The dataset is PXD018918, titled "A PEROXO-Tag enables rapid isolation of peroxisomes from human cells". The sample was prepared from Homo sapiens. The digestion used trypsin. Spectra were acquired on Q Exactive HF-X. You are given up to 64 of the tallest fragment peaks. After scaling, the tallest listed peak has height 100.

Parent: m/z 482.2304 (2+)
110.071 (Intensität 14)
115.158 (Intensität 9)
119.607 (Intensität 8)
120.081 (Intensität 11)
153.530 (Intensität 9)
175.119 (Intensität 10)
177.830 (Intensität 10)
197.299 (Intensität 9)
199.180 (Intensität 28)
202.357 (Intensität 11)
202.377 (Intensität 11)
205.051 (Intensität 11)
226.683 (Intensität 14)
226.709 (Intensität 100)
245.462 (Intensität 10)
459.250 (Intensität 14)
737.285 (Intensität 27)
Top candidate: LLC[Methylthio]EHFR
Assignment confidence: probable, 90%
PTMs: methylthio (MMTS) blocking on C3
Chemical formula: C42H66N12O10S2
Monoisotopic mass: 962.4466 Da
Backbone bonds with an ion: 3 of 6
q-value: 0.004
Protein: Aminoacyl tRNA synthase complex-interacting multifunctional protein 2 (AIMP2, Q13155)
Position in protein: 141-147
Organism: Homo sapiens
Measured neutral mass: 962.446 Da
Residues the ladder does not order: C3-E4, H5-F6
What each peak is:
110.071: Imm-H
120.081: Imm-F
175.119: y1
199.180: a2
459.250: y3
737.285: y5